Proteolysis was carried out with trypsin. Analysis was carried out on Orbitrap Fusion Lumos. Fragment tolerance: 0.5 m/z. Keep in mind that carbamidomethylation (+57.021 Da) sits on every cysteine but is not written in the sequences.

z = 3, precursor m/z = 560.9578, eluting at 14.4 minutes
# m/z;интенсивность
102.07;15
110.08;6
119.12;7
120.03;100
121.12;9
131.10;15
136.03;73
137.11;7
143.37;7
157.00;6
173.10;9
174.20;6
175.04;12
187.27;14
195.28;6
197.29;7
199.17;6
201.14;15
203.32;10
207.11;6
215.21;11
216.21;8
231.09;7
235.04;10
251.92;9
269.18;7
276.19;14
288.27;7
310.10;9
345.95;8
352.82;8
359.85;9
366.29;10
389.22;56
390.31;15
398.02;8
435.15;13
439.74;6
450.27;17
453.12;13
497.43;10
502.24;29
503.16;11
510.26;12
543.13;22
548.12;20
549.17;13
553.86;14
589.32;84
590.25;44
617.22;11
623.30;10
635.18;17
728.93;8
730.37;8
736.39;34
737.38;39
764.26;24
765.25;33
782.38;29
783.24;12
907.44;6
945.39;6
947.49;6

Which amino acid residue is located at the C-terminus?
Arginine (R)

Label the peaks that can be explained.
102.07 -> a1; 110.08 -> imm H; 120.03 -> imm F; 136.03 -> imm Y; 157.00 -> y1-H2O; 175.04 -> y1; 195.28 -> y3(2+); 201.14 -> a2; 251.92 -> y4(2+); 276.19 -> y2; 389.22 -> y3; 390.31 -> y3+i; 435.15 -> b4-H2O; 450.27 -> y7(2+); 453.12 -> b4; 502.24 -> y4; 503.16 -> y4+i; 589.32 -> y5; 635.18 -> b6-H2O; 736.39 -> y6; 782.38 -> b7; 783.24 -> b7+i; 945.39 -> b8

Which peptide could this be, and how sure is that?
EVHSLSEYFSLLTR
Probability: 0.99
Alternative assignments: none in contention

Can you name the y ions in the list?
y1, y2, y3, y4, y5, y6 and y7.

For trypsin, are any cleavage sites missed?
Missed cleavages: none.

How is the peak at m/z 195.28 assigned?
m/z 195.28 represents y3(2+), namely the last 3 residues (LTR), charge 2+.